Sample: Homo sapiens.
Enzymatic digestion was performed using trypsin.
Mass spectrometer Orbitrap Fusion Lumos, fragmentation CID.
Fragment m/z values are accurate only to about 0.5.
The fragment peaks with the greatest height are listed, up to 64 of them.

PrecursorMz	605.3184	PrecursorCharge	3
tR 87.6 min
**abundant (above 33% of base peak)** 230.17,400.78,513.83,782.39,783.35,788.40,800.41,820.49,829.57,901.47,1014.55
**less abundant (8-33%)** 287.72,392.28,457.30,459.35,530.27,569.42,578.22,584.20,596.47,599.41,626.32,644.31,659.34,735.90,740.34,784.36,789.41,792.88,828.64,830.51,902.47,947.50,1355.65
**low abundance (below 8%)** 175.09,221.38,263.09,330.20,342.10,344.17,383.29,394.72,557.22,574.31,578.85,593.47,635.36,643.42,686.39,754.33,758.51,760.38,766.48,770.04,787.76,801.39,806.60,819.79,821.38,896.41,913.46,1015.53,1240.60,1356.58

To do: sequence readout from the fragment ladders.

A neutral mass of 1812.933 Da follows from the precursor at m/z 605.3184 with charge 3+.

y series, C-terminal residue first, counted from water plus a proton (19.018):
y1 175.09: +156.07 = R
y3 459.35: +284.26 = possibly F + H, or H + M(+15.99), or Q + R
y4 574.31: +114.96 = D
y6 800.41: +226.10 = possibly E + P, or L/I + L/I
y7 913.46: +113.05 = L/I
Last y ion to MH+: 900.48 = a gap that this step does not resolve

The b series goes from the N-terminus, and its starting value is a proton (1.007):
b1 344.17: +343.16 = N with the terminal +229.16
b2 530.27: +186.10 = W
b3 659.34: +129.07 = E
b4 788.40: +129.06 = E
b5 901.47: +113.07 = L/I
b6 1014.55: +113.08 = L/I
b8 1240.60: +226.05 = possibly E + P, or L/I + L/I
b9 1355.65: +115.05 = D
Going from the last b ion to the whole peptide (MH+ minus water): 440.28 = a gap that this step does not resolve

Putting the steps together: [+229.1629]-NWEELL<gap 226.05>D<gap 284.26>R. This is not a full sequence. Read L as L or I.

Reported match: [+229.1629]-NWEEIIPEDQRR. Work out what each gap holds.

Gap 226.05 -> PE (226.095)
Gap 284.26 -> QR (284.160)
Whole peptide: calculated 1812.932 Da, measured 1812.933.

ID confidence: almost certain, 99%
Fragment matches:
175.09 → y1+
230.17 → y3++
287.72 → y4++
330.20 → b3++
344.17 → b1+
394.72 → b4++
400.78 → y6++
457.30 → y7++
459.35 → y3+
513.83 → y8++
530.27 → b2+
557.22 → y4-NH3+
569.42 → y9-H2O++
574.31 → y4+
578.22 → y9++
599.41 → parent-H2O+++
659.34 → b3+
686.39 → y5-NH3+
735.90 → y11++
760.38 → a4+
783.35 → y6-NH3+
784.36 → y6-NH3+ M+1
788.40 → b4+
789.41 → b4+ M+1
800.41 → y6+
801.39 → y6+ M+1
820.49 → b11++
901.47 → b5+
902.47 → b5+ M+1
913.46 → y7+
1014.55 → b6+
1015.53 → b6+ M+1
1240.60 → b8+
1355.65 → b9+
1356.58 → b9+ M+1